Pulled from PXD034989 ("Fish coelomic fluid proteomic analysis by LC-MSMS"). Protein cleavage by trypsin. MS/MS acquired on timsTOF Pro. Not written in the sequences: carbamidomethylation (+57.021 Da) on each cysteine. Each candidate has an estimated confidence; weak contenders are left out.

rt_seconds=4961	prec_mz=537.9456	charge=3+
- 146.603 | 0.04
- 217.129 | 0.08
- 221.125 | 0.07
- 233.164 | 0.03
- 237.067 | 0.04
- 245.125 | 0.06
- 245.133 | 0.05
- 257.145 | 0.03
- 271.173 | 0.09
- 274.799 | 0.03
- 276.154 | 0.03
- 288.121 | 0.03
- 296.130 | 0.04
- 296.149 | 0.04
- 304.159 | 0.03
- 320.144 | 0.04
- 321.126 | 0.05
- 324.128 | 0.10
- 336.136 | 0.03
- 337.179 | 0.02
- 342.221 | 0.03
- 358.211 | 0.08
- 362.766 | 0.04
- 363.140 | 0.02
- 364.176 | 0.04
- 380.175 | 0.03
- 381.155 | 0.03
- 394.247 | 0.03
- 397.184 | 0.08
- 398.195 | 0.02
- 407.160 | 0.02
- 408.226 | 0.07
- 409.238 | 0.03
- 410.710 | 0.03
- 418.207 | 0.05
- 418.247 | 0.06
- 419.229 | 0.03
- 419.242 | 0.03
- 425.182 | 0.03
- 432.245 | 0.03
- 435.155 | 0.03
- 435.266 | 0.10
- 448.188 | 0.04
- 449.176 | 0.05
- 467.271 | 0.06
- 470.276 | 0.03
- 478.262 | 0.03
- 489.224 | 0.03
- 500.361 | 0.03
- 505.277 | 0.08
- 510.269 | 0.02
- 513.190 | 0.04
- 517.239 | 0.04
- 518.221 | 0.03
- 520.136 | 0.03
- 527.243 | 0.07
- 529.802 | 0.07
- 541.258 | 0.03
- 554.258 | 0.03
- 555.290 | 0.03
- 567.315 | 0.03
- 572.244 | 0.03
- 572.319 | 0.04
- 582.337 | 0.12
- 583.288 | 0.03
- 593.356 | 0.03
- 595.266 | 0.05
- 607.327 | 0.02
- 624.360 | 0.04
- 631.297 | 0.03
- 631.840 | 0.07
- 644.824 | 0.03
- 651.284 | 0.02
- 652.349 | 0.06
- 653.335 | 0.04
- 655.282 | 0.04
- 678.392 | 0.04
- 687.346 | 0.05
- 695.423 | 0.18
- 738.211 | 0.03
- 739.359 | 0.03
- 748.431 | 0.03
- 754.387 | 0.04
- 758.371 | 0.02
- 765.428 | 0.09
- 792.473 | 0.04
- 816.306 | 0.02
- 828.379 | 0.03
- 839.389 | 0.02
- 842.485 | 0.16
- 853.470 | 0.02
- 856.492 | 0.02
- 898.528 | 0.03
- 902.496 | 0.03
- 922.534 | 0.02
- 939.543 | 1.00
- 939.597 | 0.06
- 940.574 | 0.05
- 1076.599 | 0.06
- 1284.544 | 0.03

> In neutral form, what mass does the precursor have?
Neutral mass: 1610.815 Da; formula: (m/z − 1.00728) × 3.

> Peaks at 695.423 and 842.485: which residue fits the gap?
The two peaks differ by 147.062; this matches phenylalanine (F), residue mass 147.068.

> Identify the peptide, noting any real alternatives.
TFTADHPFLFFIR
Estimated probability: 0.99

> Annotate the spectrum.
435.266 -> y3, 582.337 -> y4, 695.423 -> y5, 842.485 -> y6, 939.543 -> y7, 470.276 -> y7++, 1076.599 -> y8, 631.840 -> y10++, 271.173 -> y2-NH3, 418.247 -> y3-NH3, 678.392 -> y5-NH3, 518.221 -> b5-H2O, 655.282 -> b6-H2O, 221.125 -> a2, 324.128 -> int ADH, 358.211 -> int PFL, 408.226 -> int FLF, 505.277 -> int PFLF, 652.349 -> int PFLFF, 765.428 -> int PFLFFI

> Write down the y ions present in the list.
y3, y4, y5, y6, y7, y8 and y10.

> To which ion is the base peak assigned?
The ion observed at m/z 939.543 is y7. It represents the last 7 residues (PFLFFIR), charge 1+.

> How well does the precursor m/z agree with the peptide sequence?
The deviation from the calculated m/z of 537.9488 is -5.9 ppm.

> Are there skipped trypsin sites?
It has none.